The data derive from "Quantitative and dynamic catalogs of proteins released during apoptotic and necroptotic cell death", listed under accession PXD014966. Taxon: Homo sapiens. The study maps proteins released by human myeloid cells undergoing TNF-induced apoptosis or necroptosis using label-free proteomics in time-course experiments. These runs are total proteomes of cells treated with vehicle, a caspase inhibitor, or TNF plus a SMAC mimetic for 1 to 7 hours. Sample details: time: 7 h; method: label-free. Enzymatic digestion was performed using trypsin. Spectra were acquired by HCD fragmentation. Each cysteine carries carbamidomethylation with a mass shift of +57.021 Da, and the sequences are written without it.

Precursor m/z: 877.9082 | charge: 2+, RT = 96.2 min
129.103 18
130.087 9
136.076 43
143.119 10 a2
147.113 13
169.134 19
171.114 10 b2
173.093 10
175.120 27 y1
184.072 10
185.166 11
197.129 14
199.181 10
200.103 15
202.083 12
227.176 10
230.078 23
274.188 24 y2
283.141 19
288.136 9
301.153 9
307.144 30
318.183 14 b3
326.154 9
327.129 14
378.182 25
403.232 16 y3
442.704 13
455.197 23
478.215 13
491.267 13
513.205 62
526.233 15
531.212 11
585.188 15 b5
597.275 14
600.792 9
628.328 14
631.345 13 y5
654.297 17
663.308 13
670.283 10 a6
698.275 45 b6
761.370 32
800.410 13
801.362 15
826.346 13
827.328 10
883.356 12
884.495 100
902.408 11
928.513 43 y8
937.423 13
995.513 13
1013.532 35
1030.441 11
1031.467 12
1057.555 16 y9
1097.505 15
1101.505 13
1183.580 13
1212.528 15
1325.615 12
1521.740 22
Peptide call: AVFVDLEPTVIDEVR with an iron(III) ion in place of three protons (+52.911 Da) (unlocalised) [strong]
Precursor neutral mass: 1753.802 Da